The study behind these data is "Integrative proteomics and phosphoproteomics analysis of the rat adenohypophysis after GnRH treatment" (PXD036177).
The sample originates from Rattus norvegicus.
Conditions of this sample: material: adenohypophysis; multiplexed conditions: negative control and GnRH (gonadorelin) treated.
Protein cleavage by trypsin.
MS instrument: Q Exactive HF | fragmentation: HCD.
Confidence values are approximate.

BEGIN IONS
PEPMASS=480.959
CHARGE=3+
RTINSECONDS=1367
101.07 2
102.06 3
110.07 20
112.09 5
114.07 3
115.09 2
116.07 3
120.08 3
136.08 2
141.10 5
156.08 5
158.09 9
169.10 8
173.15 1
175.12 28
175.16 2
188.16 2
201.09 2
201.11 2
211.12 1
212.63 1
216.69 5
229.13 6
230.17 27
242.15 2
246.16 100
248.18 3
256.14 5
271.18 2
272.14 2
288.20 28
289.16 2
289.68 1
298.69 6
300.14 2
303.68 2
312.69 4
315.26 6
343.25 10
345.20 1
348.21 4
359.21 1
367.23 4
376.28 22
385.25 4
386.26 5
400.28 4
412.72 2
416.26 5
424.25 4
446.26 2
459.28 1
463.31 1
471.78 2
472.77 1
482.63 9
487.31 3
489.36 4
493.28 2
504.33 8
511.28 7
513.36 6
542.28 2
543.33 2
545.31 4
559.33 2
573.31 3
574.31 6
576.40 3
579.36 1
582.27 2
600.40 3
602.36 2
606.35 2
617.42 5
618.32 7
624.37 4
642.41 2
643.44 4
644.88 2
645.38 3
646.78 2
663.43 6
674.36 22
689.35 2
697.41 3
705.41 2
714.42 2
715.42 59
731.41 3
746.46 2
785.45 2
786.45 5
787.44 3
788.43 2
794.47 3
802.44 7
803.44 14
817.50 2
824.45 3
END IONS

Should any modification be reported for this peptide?
Yes. On the peptide: a TMT 6/10/11-plex tag on the N-terminus and a TMT 6/10/11-plex tag on K9.

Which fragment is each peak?
376.28 -> y1 | 504.33 -> y2 | 617.42 -> y3 | 746.46 -> y4 | 817.50 -> y5 | 424.25 -> b2 | 212.63 -> b2++ | 511.28 -> b3 | 256.14 -> b3++ | 624.37 -> b4 | 312.69 -> b4++ | 348.21 -> b5++ | 824.45 -> b6 | 412.72 -> b6++ | 487.31 -> y2-NH3 | 600.40 -> y3-NH3 | 493.28 -> b3-H2O | 606.35 -> b4-H2O | 303.68 -> b4-H2O++ | 101.07 -> Imm-Q | 102.06 -> Imm-E | 110.07 -> Imm-H | 230.17 -> cleaved tag

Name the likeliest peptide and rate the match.
[+229.1629]-GHSIAELQK[+229.1629] (0.99)

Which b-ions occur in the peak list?
b2, b3, b4, b5 and b6.